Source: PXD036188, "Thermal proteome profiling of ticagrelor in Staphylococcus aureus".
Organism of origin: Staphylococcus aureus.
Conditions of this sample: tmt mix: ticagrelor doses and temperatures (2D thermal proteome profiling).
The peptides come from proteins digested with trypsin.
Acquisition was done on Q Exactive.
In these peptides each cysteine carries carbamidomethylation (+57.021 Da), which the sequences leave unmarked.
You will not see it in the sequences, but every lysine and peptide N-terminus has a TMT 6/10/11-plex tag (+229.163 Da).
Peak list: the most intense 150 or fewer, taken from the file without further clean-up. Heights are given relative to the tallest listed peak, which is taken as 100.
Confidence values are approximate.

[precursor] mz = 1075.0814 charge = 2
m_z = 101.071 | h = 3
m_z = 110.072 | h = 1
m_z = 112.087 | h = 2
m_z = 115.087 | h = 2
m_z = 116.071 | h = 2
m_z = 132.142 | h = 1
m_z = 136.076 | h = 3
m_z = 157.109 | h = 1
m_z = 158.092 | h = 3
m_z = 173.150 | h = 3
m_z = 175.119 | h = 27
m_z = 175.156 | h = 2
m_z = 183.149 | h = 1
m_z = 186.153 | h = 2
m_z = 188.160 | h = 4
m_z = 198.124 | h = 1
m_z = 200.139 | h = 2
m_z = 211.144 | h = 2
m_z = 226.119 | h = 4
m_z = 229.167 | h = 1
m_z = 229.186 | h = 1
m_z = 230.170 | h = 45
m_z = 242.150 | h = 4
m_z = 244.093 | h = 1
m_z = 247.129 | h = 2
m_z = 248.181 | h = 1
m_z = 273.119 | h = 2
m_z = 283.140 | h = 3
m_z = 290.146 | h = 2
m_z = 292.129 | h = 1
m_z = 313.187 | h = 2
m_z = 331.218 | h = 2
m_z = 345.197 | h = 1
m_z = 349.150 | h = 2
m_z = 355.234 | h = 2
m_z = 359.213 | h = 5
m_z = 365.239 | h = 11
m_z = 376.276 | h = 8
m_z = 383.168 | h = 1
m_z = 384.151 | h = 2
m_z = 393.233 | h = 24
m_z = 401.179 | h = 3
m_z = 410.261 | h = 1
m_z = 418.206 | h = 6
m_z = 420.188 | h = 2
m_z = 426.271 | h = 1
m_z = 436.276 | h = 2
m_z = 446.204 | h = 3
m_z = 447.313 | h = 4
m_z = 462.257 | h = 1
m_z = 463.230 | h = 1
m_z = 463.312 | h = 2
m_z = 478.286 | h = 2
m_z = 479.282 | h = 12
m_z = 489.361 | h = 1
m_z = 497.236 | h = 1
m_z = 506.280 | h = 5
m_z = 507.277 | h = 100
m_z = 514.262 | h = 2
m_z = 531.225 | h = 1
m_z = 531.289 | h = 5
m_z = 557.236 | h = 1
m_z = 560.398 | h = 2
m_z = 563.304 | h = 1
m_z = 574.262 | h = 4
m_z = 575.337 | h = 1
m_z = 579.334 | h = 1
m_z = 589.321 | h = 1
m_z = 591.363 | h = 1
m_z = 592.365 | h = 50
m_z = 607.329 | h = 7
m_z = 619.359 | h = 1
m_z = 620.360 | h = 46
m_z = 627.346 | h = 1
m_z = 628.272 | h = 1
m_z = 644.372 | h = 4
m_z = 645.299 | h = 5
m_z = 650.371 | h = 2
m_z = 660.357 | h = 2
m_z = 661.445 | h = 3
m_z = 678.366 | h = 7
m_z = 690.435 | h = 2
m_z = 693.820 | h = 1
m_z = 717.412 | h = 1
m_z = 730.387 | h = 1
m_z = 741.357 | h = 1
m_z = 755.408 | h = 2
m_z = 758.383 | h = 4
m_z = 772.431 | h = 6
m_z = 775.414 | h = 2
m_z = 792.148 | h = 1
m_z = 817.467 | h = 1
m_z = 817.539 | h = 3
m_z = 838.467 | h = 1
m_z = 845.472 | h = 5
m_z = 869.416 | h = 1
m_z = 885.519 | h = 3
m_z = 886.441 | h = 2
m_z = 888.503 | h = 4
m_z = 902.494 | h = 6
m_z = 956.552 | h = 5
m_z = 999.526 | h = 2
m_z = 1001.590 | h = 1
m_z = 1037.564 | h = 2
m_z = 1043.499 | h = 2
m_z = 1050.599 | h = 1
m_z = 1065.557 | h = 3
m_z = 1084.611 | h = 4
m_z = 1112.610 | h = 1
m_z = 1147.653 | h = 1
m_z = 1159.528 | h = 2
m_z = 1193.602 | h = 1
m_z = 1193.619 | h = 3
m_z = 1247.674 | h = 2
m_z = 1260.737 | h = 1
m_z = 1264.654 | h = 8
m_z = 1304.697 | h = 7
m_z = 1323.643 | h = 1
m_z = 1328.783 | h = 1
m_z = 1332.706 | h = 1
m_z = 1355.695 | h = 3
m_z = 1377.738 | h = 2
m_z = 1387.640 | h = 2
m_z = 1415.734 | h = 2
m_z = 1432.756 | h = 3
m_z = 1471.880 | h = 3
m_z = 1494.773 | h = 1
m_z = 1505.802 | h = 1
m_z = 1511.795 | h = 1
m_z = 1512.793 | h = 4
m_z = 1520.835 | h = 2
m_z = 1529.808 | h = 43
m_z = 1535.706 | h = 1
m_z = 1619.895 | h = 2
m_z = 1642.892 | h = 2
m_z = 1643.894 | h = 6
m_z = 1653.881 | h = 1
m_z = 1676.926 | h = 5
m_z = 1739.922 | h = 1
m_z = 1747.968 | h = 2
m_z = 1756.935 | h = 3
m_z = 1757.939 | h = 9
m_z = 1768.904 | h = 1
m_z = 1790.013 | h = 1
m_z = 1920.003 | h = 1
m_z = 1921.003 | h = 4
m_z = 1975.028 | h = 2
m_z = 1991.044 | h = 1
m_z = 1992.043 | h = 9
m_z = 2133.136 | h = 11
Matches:
- YNIPQGYQAIQLLQDR (confidence 99%)
Modifications: only the fixed ones; Monoisotopic mass: 2148.1530 Da; Bond coverage: 15 of 15; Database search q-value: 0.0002; Protein match: N5-carboxyaminoimidazole ribonucleotide synthase (purK, Q99V32); Protein's organism: Staphylococcus aureus; Measured neutral mass: 2148.148 Da
Peaks accounted for: {"101.071": "immonium Q", "112.087": "immonium R-NH3", "136.076": "immonium Y", "157.109": "y1-H2O", "158.092": "y1-NH3", "175.119": "y1", "183.149": "internal IP-CO", "198.124": "internal PQ-CO", "211.144": "internal IP", "226.119": "internal PQ", "230.170": "cleaved tag", "242.150": "internal IQ", "244.093": "internal QD", "273.119": "y2-NH3", "283.140": "internal PQG", "290.146": "y2", "292.129": "internal YQ", "313.187": "internal QAI", "349.150": "internal QGY", "355.234": "internal IQL", "365.239": "a1", "393.233": "b1", "401.179": "y3-NH3", "418.206": "y3", "420.188": "internal GYQA", "426.271": "internal AIQL", "446.204": "internal PQGY", "479.282": "a2", "507.277": "b2", "514.262": "y4-NH3", "531.289": "y4", "574.262": "internal PQGYQ", "592.365": "a3", "620.360": "b3", "627.346": "y5-NH3", "644.372": "y5", "645.299": "internal PQGYQA", "717.412": "b4", "755.408": "y6-NH3", "772.431": "y6", "845.472": "b5", "885.519": "y7", "902.494": "b6", "956.552": "y8", "1037.564": "a7", "1065.557": "b7", "1084.611": "y9", "1193.619": "b8", "1247.674": "y10", "1264.654": "b9", "1304.697": "y11", "1377.738": "b10", "1415.734": "y12-NH3", "1432.756": "y12", "1505.802": "b11", "1511.795": "y13-H2O", "1512.793": "y13-NH3", "1529.808": "y13", "1642.892": "y14", "1739.922": "y15-NH3", "1756.935": "y15"}